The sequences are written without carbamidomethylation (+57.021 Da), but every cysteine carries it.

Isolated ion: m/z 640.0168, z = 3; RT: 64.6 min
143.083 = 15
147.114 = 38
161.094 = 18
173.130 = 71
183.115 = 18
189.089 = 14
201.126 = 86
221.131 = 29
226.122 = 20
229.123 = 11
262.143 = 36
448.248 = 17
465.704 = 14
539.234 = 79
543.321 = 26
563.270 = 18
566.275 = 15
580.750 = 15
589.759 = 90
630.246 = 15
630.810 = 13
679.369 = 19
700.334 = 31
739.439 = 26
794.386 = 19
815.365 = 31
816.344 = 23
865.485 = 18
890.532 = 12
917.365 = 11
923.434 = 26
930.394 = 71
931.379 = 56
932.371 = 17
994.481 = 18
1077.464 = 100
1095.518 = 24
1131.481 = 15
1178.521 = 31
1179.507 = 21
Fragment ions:
147.114  y1
161.094  a2
189.089  b2
201.126  y2-NH3
543.321  y5
679.369  y13++
739.439  y7
865.485  y16++
Potential peptides:
#1 STPQFPHGVIDPVPEVAK: about even
Observed mass: 1917.029 Da

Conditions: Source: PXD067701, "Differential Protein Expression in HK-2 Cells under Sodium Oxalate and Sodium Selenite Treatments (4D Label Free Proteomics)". The analysed material came from Homo sapiens. Conditions of this sample: strain: HK-2; material: cells; treatment: sodium oxalate. The proteins had been digested by trypsin. Fragmentation by HCD; spectra measured on Q Exactive.